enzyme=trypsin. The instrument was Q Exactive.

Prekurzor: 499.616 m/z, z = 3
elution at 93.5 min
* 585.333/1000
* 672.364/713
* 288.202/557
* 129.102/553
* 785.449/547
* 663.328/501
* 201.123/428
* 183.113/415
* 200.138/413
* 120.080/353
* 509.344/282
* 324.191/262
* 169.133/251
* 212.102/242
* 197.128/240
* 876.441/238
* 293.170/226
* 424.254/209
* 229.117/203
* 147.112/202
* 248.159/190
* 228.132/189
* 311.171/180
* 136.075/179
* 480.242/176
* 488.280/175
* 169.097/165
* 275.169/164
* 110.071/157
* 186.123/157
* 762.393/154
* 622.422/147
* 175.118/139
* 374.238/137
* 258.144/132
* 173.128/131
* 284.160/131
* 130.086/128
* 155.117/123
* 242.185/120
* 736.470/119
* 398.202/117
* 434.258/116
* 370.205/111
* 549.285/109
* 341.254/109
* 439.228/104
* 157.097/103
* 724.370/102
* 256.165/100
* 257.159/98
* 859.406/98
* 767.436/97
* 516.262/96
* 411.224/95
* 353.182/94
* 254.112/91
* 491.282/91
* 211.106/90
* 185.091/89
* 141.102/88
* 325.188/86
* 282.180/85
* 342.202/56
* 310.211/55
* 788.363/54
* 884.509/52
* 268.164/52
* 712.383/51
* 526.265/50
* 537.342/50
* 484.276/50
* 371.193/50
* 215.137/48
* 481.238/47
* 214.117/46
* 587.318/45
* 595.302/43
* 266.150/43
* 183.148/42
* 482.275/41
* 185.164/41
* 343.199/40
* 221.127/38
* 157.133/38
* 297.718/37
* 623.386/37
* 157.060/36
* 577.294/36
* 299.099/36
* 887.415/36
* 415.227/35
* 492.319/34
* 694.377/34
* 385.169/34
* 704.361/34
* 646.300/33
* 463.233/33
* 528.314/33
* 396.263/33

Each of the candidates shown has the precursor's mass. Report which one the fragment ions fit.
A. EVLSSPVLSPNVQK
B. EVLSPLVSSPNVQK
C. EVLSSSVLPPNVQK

Option A, EVLSSPVLSPNVQK. Compare the matched b and y ions: 14 for A, 9 for B and 10 for C.

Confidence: 0.99
Assignments:
- 147.112: y1 +K
- 275.169: y2 +Q
- 374.238: y3 +V
- 488.280: y4 +N
- 585.333: y5 +P
- 293.170: y5²⁺
- 672.364: y6 +S
- 785.449: y7 +L
- 884.509: y8 +V
- 491.282: y9²⁺ +P
- 229.117: b2 +EV
- 342.202: b3 +L
- 516.262: b5 +SS
- 712.383: b7 +PV
- 129.102: y1-H2O
- 130.086: y1-NH3
- 257.159: y2-H2O
- 258.144: y2-NH3
- 767.436: y7-H2O
- 211.106: b2-H2O
- 324.191: b3-H2O
- 411.224: b4-H2O
- 595.302: b6-H2O
- 694.377: b7-H2O
- 201.123: a2
- 266.150: int SPV-H2O
- 284.160: int SPV
- 310.211: int PVL
- 311.171: int PNV
- 371.193: int SSPV
- 398.202: int SPNV
- 439.228: int PNVQ